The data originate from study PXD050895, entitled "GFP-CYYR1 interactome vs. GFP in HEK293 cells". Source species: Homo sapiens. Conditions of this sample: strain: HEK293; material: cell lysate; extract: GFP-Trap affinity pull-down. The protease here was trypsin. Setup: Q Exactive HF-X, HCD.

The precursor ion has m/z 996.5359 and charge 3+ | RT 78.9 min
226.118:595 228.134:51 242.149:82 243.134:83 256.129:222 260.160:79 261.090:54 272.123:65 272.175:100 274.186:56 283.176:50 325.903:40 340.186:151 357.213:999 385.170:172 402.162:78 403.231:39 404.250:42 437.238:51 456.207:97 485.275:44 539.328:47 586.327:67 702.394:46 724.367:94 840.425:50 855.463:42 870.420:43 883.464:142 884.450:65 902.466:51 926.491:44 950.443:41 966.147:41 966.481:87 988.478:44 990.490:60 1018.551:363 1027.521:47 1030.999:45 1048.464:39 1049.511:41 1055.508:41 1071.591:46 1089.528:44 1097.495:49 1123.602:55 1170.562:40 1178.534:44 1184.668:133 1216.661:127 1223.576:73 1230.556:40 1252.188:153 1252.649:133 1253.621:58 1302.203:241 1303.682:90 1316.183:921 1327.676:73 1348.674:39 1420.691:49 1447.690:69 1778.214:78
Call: SVVGISRPFQIPPGSLREDPLGEAQPQI
Reliability: 90%
Alternative assignments: -
Modified residues: none | Elemental formula: C133H215N37O41 | Calculated monoisotopic mass: 2986.5876 Da | Cleavages seen: 9 of 27 | From protein: Inositol polyphosphate 5-phosphatase K (INPP5K, Q9BT40) | Protein's organism: Homo sapiens
Ion assignments:
226.118 595 internal-QP
228.134 51 n/a
242.149 82 y2-H2O
243.134 83 y2-NH3
256.129 222 n/a
260.160 79 y2
261.090 54 n/a
272.123 65 n/a
272.175 100 n/a
274.186 56 n/a
283.176 50 n/a
325.903 40 n/a
340.186 151 y3-NH3
357.213 999 y3
385.170 172 n/a
402.162 78 n/a
403.231 39 n/a
404.250 42 n/a
437.238 51 n/a
456.207 97 n/a
485.275 44 y4
539.328 47 n/a
586.327 67 n/a
702.394 46 n/a
724.367 94 y7-H2O
840.425 50 n/a
855.463 42 y8
870.420 43 n/a
883.464 142 n/a
884.450 65 n/a
902.466 51 y17++
926.491 44 b9-NH3
950.443 41 n/a
966.147 41 n/a
966.481 87 n/a
988.478 44 n/a
990.490 60 n/a
1018.551 363 b19++
1027.521 47 n/a
1030.999 45 n/a
1048.464 39 n/a
1049.511 41 y10-H2O
1055.508 41 n/a
1071.591 46 b10
1089.528 44 n/a
1097.495 49 n/a
1123.602 55 b21++
1170.562 40 n/a
1178.534 44 n/a
1184.668 133 b11
1216.661 127 b23++
1223.576 73 n/a
1230.556 40 n/a
1252.188 153 b24++
1252.649 133 n/a
1253.621 58 n/a
1302.203 241 n/a
1303.682 90 n/a
1316.183 921 b25++
1327.676 73 n/a
1348.674 39 n/a
1420.691 49 n/a
1447.690 69 n/a
1778.214 78 n/a